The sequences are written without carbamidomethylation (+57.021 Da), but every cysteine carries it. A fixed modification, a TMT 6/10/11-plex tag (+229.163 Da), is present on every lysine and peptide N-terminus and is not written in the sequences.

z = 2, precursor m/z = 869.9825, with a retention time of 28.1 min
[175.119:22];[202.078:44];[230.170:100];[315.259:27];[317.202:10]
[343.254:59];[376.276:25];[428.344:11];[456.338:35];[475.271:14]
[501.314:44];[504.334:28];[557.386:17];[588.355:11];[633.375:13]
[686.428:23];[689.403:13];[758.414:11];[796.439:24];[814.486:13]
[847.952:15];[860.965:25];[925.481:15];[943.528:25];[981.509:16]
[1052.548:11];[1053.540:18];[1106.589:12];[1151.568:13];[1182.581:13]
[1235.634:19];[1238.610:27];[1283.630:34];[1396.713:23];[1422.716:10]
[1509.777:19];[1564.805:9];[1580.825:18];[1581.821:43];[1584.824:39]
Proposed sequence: LITEQEYEQK, secure, 99%
Mods: only the fixed ones
Elemental formula: C72[13C]8H129N15[15N]2O25
Calculated mass: 1737.9555 Da
Share of listed intensity explained: 56%
Bonds covered: 9 of 9
Stretches of unproven order: none
Fragment assignments: {"y1": 376.276, "y2": 504.334, "y3": 633.375, "y4": 796.439, "y5": 925.481, "y6": 1053.540, "y7": 1182.581, "y8": 1283.630, "y9": 1396.713, "b1": 343.254, "b2": 456.338, "b3": 557.386, "b4": 686.428, "b5": 814.486, "b6": 943.528, "b7": 1106.589, "b8": 1235.634, "a1": 315.259, "a2": 428.344, "whole tag": 230.170}

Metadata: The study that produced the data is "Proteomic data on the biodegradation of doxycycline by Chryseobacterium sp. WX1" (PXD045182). Taxon: Chryseobacterium sp. P567. Recorded for this sample: strain: WX1; material: cells; time: 24 h; medium: doxycycline degradation medium. The proteins had been digested by trypsin. Instrument and fragmentation method: Orbitrap Exploris 480, HCD.